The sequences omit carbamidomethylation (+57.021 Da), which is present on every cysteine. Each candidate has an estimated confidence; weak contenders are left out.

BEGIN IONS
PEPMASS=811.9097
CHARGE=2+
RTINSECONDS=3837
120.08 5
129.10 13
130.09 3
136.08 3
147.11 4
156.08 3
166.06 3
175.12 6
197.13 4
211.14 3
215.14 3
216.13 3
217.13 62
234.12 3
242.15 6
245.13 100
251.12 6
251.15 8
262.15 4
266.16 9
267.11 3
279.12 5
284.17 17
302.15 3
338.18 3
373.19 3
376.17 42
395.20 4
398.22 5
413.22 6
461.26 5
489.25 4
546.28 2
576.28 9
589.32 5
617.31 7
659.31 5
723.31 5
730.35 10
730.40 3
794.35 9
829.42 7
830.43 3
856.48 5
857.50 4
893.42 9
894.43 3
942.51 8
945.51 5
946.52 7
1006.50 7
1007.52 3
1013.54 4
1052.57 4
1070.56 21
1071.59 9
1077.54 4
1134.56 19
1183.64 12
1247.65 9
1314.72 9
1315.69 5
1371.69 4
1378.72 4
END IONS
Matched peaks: y1 +K at 147.11 | y2 +H at 284.17 | y3 +E at 413.22 | y4 +Y at 576.28 | y5 +M[Oxidation] at 723.31 | y6 +A at 794.35 | y7 +V at 893.42 | y8 +L at 1006.50 | y9 +A at 1077.54 | y10 +G at 1134.56 | y11 +L at 1247.65 | b2 +PF at 245.13 | b3 +M at 376.17 | b4 +L at 489.25 | b5 +G at 546.28 | b6 +A at 617.31 | y1-H2O at 129.10 | y1-NH3 at 130.09 | y2-H2O at 266.16 | y3-H2O at 395.20 | y5-CH4SO at 659.31 | y6-CH4SO at 730.35 | y7-CH4SO at 829.42 | y8-CH4SO at 942.51 | y9-CH4SO at 1013.54 | y10-CH4SO at 1070.56 | y11-CH4SO at 1183.64 | a2 at 217.13 | a4 at 461.26 | a6 at 589.32 | int(LGA) at 242.15 | int(FM-CO) at 251.12 | int(EH) at 267.11 | int(FM) at 279.12 | int(MLG) at 302.15 | int(MLGA) at 373.19 | Imm-F at 120.08 | Imm-Y at 136.08
Best match: PFMLGALVAM[Oxidation]YEHK
Estimated probability: 99%
Modifications: oxidation on M10
Calculated mass: 1621.7997 Da
Cleavages seen: 12 of 13
Protein: Glucose-6-phosphate isomerase (GPI, P06744)
Location: 484-497
Organism: Homo sapiens

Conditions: Source species: Homo sapiens. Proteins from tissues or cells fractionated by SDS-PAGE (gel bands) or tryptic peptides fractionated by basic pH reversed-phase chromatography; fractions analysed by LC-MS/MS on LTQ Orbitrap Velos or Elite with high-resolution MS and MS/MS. The sample: clinical group: histologically normal; time: fetal; material: heart; extract: basic reversed-phase peptide fractionation; method: basic reversed-phase fractionation, LTQ Orbitrap Elite; fraction: 02. Peptide fragmentation: HCD.